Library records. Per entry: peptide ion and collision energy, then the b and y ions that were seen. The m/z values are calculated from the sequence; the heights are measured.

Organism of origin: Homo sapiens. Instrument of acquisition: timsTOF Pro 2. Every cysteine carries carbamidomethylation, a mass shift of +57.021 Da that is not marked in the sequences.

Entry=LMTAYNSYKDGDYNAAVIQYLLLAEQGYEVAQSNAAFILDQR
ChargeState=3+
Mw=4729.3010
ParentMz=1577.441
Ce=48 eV
- 1254.609   100 b22++
- 1134.590   95 y10
- 303.178   91 y2
- 1427.243   70 y25++
- 1225.140   46 y22++
- 531.289   45 y4
- 1370.701   39 y24++
- 1311.151   20 b23++

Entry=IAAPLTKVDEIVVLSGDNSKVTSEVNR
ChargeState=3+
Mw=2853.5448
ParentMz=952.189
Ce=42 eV
- 804.421   100 y7
- 705.353   75 y6
- 1392.671   69 y13
- 1031.027   68 y19++
- 696.839   65 y13++
- 256.166   64 b3
- 794.513   60 b8
- 567.350   59 b6
- 567.299   57 y10++
- 1248.618   56 y11
- 1144.608   51 y21++
- 1250.735   45 b12
- 625.871   39 b12++
- 1335.719   39 y25++
- 353.218   36 b4
- 1300.201   35 y24++
- 576.337   33 b11++
- 1340.724   31 b26++
- 624.813   29 y11++
- 604.305   28 y5
- 1080.561   28 y20++
- 1195.132   16 y22++
- 289.162   15 y2
- 1133.591   13 y10
- 1305.639   13 y12
- 1505.755   13 y14

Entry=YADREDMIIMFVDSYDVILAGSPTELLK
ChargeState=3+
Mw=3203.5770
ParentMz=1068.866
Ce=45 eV
- 502.324   100 y4
- 554.261   96 b9++
- 844.477   75 y8
- 1141.683   70 y11
- 700.424   69 y6
- 1089.000   66 b18++
- 1107.514   48 b9
- 373.281   40 y3
- 787.456   40 y7
- 693.315   37 b11++
- 619.781   36 b10++
- 915.515   31 y9
- 860.954   30 y16++
- 994.430   16 b8
- 1028.599   15 y10

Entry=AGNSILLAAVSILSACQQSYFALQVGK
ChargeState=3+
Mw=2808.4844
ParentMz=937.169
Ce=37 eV
- 443.225   100 b5
- 714.851   94 y12++
- 925.514   71 y8
- 811.467   70 b9
- 1035.538   58 y19++
- 740.430   56 b8
- 910.536   56 b10
- 431.261   52 y4
- 303.203   50 y3
- 544.345   45 y5
- 669.393   41 b7
- 997.568   36 b11
- 1499.731   36 y13
- 615.382   35 y6
- 634.835   35 y11++
- 1140.605   35 y10
- 1012.546   32 y9
- 1268.663   18 y11
- 762.451   17 y7
- 850.427   17 y15++
- 1071.057   17 y20++
- 950.485   15 y17++

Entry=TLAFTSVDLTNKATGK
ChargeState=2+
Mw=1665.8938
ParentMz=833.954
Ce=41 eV
- 376.219   100 y4
- 286.176   62 b3
- 835.420   56 b8
- 1049.551   56 b10
- 618.357   40 y6
- 947.516   40 y9
- 1234.664   38 y12
- 719.405   35 y7
- 832.489   35 y8
- 1452.769   35 y14
- 1463.774   31 b14
- 305.182   29 y3
- 1381.732   29 y13
- 1133.616   17 y11